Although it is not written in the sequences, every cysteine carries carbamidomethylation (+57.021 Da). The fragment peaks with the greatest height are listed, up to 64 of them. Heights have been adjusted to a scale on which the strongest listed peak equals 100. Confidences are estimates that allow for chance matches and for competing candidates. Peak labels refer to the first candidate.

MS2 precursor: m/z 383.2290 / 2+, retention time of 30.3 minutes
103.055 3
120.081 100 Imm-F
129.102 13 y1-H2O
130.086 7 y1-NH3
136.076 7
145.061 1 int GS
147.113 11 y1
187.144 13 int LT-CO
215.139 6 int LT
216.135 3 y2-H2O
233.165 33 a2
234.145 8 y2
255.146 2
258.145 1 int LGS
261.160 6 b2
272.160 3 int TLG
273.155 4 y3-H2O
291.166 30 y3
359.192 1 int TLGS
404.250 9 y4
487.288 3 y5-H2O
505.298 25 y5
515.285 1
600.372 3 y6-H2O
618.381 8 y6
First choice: FLTLGSK
Confidence: secure
Chemical formula: C36H60N8O10
Calculated monoisotopic mass: 764.4432 Da
Precursor error: +0.3 ppm
Bond coverage: 6 of 6
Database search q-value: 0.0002
Residues the ladder does not order: none

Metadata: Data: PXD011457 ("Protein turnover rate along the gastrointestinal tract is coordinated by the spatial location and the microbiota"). Organism of origin: Mus musculus. Proteins were cut into peptides with trypsin. For these spectra the fragmentation method was HCD.